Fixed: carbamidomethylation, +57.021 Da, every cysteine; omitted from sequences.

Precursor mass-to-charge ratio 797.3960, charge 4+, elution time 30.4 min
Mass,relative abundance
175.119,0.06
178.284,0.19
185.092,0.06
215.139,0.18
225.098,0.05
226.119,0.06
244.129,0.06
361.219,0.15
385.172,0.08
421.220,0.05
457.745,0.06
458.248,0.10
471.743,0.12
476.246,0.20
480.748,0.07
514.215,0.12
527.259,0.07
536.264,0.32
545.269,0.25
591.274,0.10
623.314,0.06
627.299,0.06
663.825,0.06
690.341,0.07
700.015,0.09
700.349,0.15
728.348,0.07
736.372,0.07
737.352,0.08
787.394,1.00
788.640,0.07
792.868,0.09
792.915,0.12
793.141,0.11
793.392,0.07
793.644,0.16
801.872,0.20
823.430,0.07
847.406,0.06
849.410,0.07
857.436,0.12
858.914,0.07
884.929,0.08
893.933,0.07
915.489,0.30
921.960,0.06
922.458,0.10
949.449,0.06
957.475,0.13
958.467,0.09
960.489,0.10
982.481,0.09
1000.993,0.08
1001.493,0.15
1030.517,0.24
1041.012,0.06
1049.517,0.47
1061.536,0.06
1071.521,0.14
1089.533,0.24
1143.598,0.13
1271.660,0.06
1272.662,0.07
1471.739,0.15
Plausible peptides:
1. ELSHKLDHEPSAEEIAEQLDKPVDDVSR | 0.99
Molecular formula: C135H216N38O51
Monoisotopic mass: 3185.5477 Da
Mass error: +2.3 ppm
Cleavages seen: 20 of 27
Protein match: RNA polymerase sigma factor RpoS (rpoS, P13445)
Protein positions: 184-211
Identified fragments: y1 (175.12), int. PS (185.09), a2 (215.14), int. SH (225.10), int. DK (244.13), y3 (361.22), int. EPSA (385.17), y8^2+ (458.25), b8-H2O^2+ (471.74), y4 (476.25), b8^2+ (480.75), int. PSAEE (514.22), b9-H2O^2+ (536.26), b9^2+ (545.27), y5 (591.27), int. PSAEEI (627.30), b12-H2O^2+ (663.83), y6 (690.34), y19^3+ (700.02), y19^3+ 13C (700.35), b13-H2O^2+ (728.35), y13^2+ (736.37), b13^2+ (737.35), y7 (787.39), b14-H2O^2+ (792.87), y14^2+ (792.92), precursor-NH3^4+ (793.14), precursor-NH3^4+ 13C (793.39), precursor-NH3^4+ 13C2 (793.64), b14^2+ (801.87), b7 (823.43), b15-H2O^2+ (849.41), y15^2+ (857.44), b16-H2O^2+ (884.93), b16^2+ (893.93), y8 (915.49), y16^2+ (921.96), y16^2+ 13C (922.46), b17-H2O^2+ (949.45), y17^2+ (957.48), b8 (960.49), y18^2+ (1000.99), y18^2+ 13C (1001.49), y9 (1030.52), y19-NH3^2+ (1041.01), y19^2+ (1049.52), a9 (1061.54), b9-H2O (1071.52), b9 (1089.53), y10 (1143.60), y11 (1271.66), y11 13C (1272.66), y13 (1471.74)

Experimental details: The sample was sourced from Escherichia coli. The study develops and validates false-discovery-rate estimation for protein-protein interactions identified by crosslinking mass spectrometry in E. coli. In this dataset, complexes affinity-purified from E. coli K12 strains with endogenously SPA-tagged RpoB, NusG or YacL were crosslinked with the photoactivatable crosslinker sulfo-SDA. Crosslinked peptides were separated by size exclusion and acquired per fraction in duplicate injections to map the binding site of YacL on RNA polymerase. Conditions of this sample: run type: fraction series; strain: K12; material: affinity pull-down eluate from cell lysate; genotype: SPA-tagged nusG; treatment: anti-FLAG pull-down, bait NusG; extract: sulfo-SDA crosslinked tryptic peptides, peptide size exclusion fraction; fraction: SEC fraction 07. Protease for the digest: trypsin. Instrument for these spectra: Orbitrap Fusion Lumos.